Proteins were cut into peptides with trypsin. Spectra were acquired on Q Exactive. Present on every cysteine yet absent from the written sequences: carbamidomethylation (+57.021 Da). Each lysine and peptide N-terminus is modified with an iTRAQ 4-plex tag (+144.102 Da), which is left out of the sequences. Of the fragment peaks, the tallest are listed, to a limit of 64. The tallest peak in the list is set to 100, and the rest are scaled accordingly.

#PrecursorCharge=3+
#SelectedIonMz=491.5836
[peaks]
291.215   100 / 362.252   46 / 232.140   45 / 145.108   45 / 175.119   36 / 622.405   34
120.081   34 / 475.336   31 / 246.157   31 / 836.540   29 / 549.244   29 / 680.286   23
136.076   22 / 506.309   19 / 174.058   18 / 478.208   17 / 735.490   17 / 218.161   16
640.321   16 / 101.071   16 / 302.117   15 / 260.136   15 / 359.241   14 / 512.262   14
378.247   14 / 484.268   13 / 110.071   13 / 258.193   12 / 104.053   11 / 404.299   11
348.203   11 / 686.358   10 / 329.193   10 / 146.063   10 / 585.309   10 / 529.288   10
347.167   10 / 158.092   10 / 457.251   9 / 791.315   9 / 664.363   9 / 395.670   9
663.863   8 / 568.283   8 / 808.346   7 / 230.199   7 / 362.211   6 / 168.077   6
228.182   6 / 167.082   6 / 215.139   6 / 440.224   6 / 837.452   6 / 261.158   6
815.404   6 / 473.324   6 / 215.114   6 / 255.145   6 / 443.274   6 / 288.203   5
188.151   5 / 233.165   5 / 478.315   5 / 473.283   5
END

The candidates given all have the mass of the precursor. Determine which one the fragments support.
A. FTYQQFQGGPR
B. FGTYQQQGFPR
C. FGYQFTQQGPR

The answer is C. Totals of matched b and y ions: 2 for A, 2 for B and 7 for C.

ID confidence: almost certain
Ions assigned: imm Q 101.071 | imm F 120.081 | imm Y 136.076 | intact tag 145.108 | y1-NH3 158.092 | y1 175.119 | y2-NH3 255.145 | y3 329.193 | y4-NH3 440.224 | y4 457.251 | a3 484.268 | b3 512.262 | y5-NH3 568.283 | y5 585.309 | b4 640.321 | y6 686.358